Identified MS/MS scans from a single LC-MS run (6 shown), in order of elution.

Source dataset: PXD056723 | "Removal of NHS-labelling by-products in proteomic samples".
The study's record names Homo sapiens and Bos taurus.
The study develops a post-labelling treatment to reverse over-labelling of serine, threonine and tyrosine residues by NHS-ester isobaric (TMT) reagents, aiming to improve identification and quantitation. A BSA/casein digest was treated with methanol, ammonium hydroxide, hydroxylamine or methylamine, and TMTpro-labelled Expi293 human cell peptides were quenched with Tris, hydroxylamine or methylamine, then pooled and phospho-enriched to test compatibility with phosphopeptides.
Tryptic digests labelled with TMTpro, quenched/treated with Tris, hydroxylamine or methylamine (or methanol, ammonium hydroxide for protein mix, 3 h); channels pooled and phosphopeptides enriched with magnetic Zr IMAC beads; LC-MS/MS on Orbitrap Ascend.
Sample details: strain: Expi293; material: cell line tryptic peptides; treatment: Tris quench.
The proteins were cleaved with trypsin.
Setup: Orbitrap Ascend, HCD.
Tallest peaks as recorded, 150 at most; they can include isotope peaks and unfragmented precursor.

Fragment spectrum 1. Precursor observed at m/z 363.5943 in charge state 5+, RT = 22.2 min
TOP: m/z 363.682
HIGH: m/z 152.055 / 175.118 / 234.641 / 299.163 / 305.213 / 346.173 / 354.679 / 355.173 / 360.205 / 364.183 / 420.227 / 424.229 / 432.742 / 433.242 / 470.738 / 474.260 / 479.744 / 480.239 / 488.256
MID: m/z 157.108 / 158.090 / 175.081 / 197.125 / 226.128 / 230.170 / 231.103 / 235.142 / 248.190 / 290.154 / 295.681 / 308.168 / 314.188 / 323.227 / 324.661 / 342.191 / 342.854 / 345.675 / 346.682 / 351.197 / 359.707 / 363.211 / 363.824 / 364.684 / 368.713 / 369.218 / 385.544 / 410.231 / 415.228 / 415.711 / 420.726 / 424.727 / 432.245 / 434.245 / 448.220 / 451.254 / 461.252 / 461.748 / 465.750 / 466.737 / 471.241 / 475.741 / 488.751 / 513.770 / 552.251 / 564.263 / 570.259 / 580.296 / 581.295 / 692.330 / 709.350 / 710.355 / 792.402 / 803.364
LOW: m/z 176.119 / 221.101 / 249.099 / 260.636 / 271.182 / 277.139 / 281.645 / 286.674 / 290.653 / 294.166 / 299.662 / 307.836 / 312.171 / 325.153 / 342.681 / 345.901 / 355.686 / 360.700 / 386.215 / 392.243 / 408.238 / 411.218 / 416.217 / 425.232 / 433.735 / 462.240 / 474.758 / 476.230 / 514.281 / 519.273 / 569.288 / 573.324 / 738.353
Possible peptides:
* (tmtpro)-EREQQIEEHRR [99%]
Mods: a TMTpro tag on the N-terminus
Monoisotopic mass: 1812.9515 Da
Precursor mass error: -9.0 ppm
Explained intensity: 44%
Bonds covered: 7 of 10
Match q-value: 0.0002
Marked peaks: y1-H2O 157.108, y1-NH3 158.090, y1 175.118, y1 13C 176.119, y3-NH3 2+ 226.128, y3 2+ 234.641, y3 2+ 13C 235.142, b2-H2O 2+ 286.674, y4-H2O 2+ 290.154, y4-H2O 2+ 13C 290.653, int HR 294.166, b2 2+ 295.681, y4 2+ 299.163, y4 2+ 13C 299.662, whole tag 305.213, y2-NH3 314.188, b3-H2O 2+ 351.197, y5-H2O 2+ 354.679, y5-NH3 2+ 355.173, b3 2+ 360.205, y6-H2O 2+ 411.218, b4-H2O 2+ 415.228, b4-NH3 2+ 415.711, b4-NH3 2+ 13C 416.217, y6 2+ 420.227, y6 2+ 13C 420.726, b4 2+ 424.229, b4 2+ 13C 424.727, b4 2+ 13C2 425.232, y3-NH3 451.254, y7-NH3 2+ 475.741, b5-NH3 2+ 479.744, b5 2+ 488.256, int EEHR 552.251, b2-NH3 573.324, y4-NH3 580.296, y5-NH3 709.350, y5-NH3 13C 710.355

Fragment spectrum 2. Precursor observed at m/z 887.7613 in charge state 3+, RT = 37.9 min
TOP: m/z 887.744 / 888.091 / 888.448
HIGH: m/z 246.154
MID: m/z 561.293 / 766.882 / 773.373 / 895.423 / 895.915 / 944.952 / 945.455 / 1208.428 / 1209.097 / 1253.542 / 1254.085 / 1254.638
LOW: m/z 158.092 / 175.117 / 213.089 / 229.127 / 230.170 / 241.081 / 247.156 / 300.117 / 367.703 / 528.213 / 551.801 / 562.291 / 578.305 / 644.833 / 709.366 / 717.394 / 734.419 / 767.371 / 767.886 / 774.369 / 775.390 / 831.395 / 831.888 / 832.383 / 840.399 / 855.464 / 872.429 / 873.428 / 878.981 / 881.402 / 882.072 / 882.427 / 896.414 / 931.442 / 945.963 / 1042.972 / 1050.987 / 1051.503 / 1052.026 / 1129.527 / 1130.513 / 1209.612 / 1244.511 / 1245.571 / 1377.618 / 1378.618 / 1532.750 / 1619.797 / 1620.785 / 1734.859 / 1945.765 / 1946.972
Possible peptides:
* (tmtpro)-SGERPVTAGEEDEQVPDSIDAR [99%]
Mods: a TMTpro tag on the N-terminus
Monoisotopic mass: 2660.2850 Da
Precursor mass error: -8.6 ppm
Explained intensity: 19%
Bonds covered: 12 of 21
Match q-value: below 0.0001
Marked peaks: y1-NH3 158.092, y1 175.117, y2-NH3 229.127, y2 246.154, y2 13C 247.156, int PDS 300.117, b4 2+ 367.703, b8 2+ 551.801, y5 561.293, b3 578.305, b10 2+ 644.833, b11 2+ 709.366, b4-NH3 717.394, b4 734.419, b12 2+ 766.882, y7 773.373, b13 2+ 831.395, y8 872.429, y8 13C 873.428, prec-NH3 3+ 882.072, b14 2+ 895.423, b15 2+ 944.952, b15 2+ 13C 945.455, b15 2+ 13C2 945.963, b17 2+ 1050.987, y10 1129.527, b12 1532.750

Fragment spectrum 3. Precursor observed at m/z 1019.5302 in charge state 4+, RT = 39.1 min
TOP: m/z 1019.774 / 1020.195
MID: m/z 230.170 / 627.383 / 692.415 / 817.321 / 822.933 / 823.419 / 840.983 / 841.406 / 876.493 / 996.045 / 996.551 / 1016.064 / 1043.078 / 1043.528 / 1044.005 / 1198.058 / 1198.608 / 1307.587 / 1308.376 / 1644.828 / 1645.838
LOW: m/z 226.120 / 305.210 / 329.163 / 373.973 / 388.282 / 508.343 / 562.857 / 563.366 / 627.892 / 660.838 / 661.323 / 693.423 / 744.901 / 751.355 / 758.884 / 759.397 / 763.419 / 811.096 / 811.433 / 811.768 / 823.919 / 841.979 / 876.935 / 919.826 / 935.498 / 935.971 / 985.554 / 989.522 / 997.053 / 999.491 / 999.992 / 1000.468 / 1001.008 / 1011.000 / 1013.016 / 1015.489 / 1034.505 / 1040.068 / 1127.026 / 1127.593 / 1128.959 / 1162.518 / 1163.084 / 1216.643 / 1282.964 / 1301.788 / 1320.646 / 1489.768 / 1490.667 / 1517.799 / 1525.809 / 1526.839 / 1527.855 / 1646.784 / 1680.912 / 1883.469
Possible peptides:
* (ac)-MEEGGRDK(tmtpro)APVQPQQSPAAAPGGTDEK(tmtpro)PSGK(tmtpro) [90%]
Mods: acetylation on the N-terminus, a TMTpro tag on K8, a TMTpro tag on K27 and a TMTpro tag on K31
Monoisotopic mass: 4074.1262 Da
Precursor mass error: -8.5 ppm
Explained intensity: 29%
Bonds covered: 13 of 30
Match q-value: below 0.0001
Marked peaks: whole tag 305.210, y2 508.343, y5 2+ 562.857, y6 2+ 627.383, b9 2+ 660.838, y4 692.415, y4 13C 693.423, b11 2+ 758.884, y19 3+ 811.096, y19 3+ 13C 811.433, y19 3+ 13C2 811.768, b7 817.321, b12 2+ 822.933, y11 2+ 840.983, y12 2+ 876.493, y15 2+ 996.045, y15 2+ 13C 996.551, y15 2+ 13C2 997.053, b15 2+ 999.491, b15 2+ 13C 999.992, b16-NH3 2+ 1034.505, b9 1320.646, y9 1526.839, b12 1644.828, b12 13C 1645.838, y11 1680.912

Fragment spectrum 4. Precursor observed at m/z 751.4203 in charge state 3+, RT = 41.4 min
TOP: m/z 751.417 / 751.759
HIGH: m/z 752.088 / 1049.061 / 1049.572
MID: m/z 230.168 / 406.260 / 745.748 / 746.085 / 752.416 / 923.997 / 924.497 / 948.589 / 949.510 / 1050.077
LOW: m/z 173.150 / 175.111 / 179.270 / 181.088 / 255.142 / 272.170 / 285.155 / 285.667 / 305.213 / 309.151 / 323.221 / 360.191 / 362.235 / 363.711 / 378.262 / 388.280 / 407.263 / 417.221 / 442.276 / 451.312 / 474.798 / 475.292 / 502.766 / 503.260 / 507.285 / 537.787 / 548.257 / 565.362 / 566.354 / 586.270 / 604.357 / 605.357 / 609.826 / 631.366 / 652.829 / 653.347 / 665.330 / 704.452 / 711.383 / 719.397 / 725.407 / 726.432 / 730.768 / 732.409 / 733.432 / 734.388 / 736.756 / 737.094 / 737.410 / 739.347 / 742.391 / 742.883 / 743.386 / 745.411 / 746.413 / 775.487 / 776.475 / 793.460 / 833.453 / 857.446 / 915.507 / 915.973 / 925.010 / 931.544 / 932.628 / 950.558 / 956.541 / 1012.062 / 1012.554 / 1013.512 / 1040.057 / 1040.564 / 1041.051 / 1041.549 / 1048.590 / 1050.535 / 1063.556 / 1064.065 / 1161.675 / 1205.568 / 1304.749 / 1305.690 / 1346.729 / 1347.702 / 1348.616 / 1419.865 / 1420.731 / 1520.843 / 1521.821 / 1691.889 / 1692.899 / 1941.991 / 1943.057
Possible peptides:
* (tmtpro)-TPTQTNGSNVPFK(tmtpro)PR [90%]
Mods: a TMTpro tag on the N-terminus and a TMTpro tag on K13
Monoisotopic mass: 2251.2570 Da
Precursor mass error: -8.0 ppm
Explained intensity: 33%
Bonds covered: 6 of 14
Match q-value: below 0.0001
Marked peaks: y2-NH3 255.142, y2 272.170, whole tag 305.213, a1 378.262, b1 406.260, b1 13C 407.263, y5 2+ 474.798, b3 604.357, b3 13C 605.357, b4 732.409, prec-H2O 3+ 745.411, prec-NH3 3+ 745.748, prec-NH3 3+ 13C 746.085, prec-NH3 3+ 13C2 746.413, prec 3+ 751.417, b5 833.453, y14 2+ 923.997, y14 2+ 13C 924.497, y5 948.589, y11 1520.843

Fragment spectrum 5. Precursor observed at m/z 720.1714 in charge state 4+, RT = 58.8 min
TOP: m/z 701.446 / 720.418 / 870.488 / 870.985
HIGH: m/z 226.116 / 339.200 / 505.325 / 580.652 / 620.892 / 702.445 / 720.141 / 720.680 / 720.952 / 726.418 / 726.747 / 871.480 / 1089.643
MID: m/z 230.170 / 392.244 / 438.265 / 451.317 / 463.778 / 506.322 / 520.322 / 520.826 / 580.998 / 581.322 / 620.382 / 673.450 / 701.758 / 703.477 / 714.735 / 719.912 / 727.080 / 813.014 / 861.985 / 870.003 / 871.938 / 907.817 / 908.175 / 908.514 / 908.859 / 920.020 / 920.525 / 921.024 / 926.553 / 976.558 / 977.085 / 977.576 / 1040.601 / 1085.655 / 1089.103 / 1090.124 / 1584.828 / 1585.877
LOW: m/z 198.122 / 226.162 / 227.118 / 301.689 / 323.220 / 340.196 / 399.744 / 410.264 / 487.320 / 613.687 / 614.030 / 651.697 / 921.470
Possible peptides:
* (tmtpro)-SLPVPQLVPETEDEK(tmtpro)K(tmtpro)R [90%]
Mods: a TMTpro tag on the N-terminus, a TMTpro tag on K15 and a TMTpro tag on K16
Monoisotopic mass: 2876.6793 Da
Precursor mass error: -7.9 ppm
Explained intensity: 55%
Bonds covered: 7 of 16
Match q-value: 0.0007
Marked peaks: int PQ-CO 198.122, int PQ 226.116, int PQ 13C 227.118, int PQL 339.200, b1 392.244, int VPQL 438.265, b2-H2O 487.320, b2 505.325, y9 3+ 580.652, y10 3+ 613.687, a4 673.450, b4 701.446, b4 13C 702.445, y13 3+ 726.418, y13 3+ 13C 726.747, y13 3+ 13C2 727.080, y9-NH3 2+ 861.985, y9 2+ 870.488, y9 2+ 13C 870.985, y9 2+ 13C2 871.480, y10 2+ 920.020, y10 2+ 13C 920.525, y10 2+ 13C2 921.024, b6 926.553, y11 2+ 976.558, y12 2+ 1040.601, y13 2+ 1089.103

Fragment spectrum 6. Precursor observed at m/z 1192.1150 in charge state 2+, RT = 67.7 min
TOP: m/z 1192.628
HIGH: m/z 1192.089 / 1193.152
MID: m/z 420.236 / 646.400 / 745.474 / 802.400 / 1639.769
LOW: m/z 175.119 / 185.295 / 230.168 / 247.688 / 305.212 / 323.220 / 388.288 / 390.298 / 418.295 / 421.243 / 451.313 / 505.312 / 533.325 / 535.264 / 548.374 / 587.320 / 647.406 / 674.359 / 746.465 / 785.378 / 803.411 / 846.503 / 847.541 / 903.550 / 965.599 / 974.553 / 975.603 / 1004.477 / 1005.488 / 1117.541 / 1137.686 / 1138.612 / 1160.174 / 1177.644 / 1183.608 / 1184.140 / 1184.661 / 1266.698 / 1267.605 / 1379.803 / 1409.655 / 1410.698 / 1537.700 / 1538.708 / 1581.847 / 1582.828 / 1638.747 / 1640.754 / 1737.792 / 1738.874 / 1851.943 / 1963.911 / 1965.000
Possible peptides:
* (tmtpro)-DLLVTGAYEISDQSGGAGGLR [99%]
Mods: a TMTpro tag on the N-terminus
Monoisotopic mass: 2382.2352 Da
Precursor mass error: -8.3 ppm
Explained intensity: 20%
Bonds covered: 13 of 20
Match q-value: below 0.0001
Marked peaks: y1 175.119, whole tag 305.212, b1 420.236, b1 13C 421.243, b2 533.325, y7 587.320, b3 646.400, b3 13C 647.406, y8 674.359, b4 745.474, y9-NH3 785.378, y9 802.400, b6 903.550, y11 1004.477, y11 13C 1005.488, y12 1117.541, prec-NH3 2+ 1183.608, b9 1266.698, y14 1409.655, y16 1537.700, y16 13C 1538.708, b12 1581.847, y17 1638.747, b17-NH3 1965.000